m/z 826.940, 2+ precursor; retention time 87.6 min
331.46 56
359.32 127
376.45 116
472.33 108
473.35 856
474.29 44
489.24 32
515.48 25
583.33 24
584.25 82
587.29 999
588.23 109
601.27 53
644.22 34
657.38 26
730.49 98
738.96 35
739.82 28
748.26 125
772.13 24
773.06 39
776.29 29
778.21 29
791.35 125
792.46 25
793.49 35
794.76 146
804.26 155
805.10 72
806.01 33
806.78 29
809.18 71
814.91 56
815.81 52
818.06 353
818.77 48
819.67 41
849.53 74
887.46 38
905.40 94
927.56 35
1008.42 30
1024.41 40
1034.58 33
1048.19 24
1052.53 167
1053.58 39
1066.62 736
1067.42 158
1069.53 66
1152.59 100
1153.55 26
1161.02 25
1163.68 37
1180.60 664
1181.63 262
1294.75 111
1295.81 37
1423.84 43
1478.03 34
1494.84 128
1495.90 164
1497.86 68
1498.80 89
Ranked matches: {"(tmt)-ELDGC(cam)TFQPK(tmt)": 0.99}
Mods: a TMT 6/10/11-plex tag on the N-terminus, carbamidomethylation on C5 and a TMT 6/10/11-plex tag on K10 | Chemical formula: C67[13C]8H119N15[15N]2O22S | Cleavages seen: 8 of 9 | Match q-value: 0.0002 | From protein: EF-hand domain-containing protein (PAPYR_8418, A0ABQ8UE53)
Fragment annotation:
b1 or y1-NH3 359.32
y1 376.45
b2 472.33
y2 473.35
y2 iso1 474.29
y3-H2O 583.33
b3 587.29
b3 iso1 588.23
y3 601.27
y4-H2O 730.49
p-H2O²⁺ 818.06
y5 849.53
b6-H2O 887.46
b6 905.40
b7-H2O 1034.58
b7 1052.53
b7 iso1 1053.58
y7 1066.62
a8 1152.59
b8 1180.60
y8 1181.63
y9 1294.75
y9 iso1 1295.81

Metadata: Sample origin: Paratrimastix pyriformis. Recorded for this sample: material: cells; tmt channels: differential centrifugation subcellular fractions (LOPIT). Peptides were generated by digestion with trypsin. Measured on Orbitrap Fusion (CID). Fragment tolerance: 0.5 m/z.